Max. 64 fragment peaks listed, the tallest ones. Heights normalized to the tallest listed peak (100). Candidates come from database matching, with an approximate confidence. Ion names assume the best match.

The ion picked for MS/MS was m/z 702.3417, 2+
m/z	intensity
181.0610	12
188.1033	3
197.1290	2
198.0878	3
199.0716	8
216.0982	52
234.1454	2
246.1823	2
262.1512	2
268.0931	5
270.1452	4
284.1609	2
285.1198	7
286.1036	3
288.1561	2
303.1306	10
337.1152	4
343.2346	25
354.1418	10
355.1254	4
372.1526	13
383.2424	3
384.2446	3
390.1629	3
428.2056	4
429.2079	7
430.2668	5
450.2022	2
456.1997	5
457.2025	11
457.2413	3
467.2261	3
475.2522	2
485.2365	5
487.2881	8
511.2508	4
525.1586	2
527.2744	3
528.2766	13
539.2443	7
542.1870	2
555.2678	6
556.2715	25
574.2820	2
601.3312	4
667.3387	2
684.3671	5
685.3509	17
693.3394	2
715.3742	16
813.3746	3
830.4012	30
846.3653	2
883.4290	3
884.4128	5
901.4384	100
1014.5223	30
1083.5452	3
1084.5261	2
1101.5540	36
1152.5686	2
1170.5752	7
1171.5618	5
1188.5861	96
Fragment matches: 246.18: y2 +VK; 343.23: y3 +P; 430.27: y4 +S; 487.29: y5 +G; 601.33: y6 +N; 715.37: y7 +N; 830.40: y8 +D; 901.44: y9 +A; 1014.52: y10 +I; 1101.55: y11 +S; 1188.59: y12 +S; 216.10: b2 +SQ; 303.13: b3 +S; 390.16: b4 +S; 574.28: b6 +IA; 813.37: y8-NH3; 883.43: y9-H2O; 884.41: y9-NH3; 1083.55: y11-H2O; 1084.53: y11-NH3; 1170.58: y12-H2O; 1171.56: y12-NH3; 198.09: b2-H2O; 199.07: b2-NH3; 285.12: b3-H2O; 286.10: b3-NH3; 372.15: b4-H2O; 485.24: b5-H2O; 556.27: b6-H2O; 188.10: a2; 693.34: prec-H2O 2+; 197.13: internal PV; 270.15: internal SSI-H2O; 284.16: internal SPV; 288.16: internal SSI
Peptide matches:
1) SQSSIADNNGSPVK	very high, 99%
PTMs: none | Monoisotopic mass: 1402.6688 Da | Error: +0.0 ppm | Intensity explained: 78% | Bond coverage: 11 of 13 | Precursor neutral mass: 1402.669 Da

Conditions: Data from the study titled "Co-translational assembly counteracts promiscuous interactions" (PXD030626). Sample from Saccharomyces cerevisiae. Recorded for this sample: material: affinity pull-down eluate. Digest: trypsin. The instrument in this experiment was Orbitrap Fusion Lumos. Note that fragments of known charge are reported as if singly charged.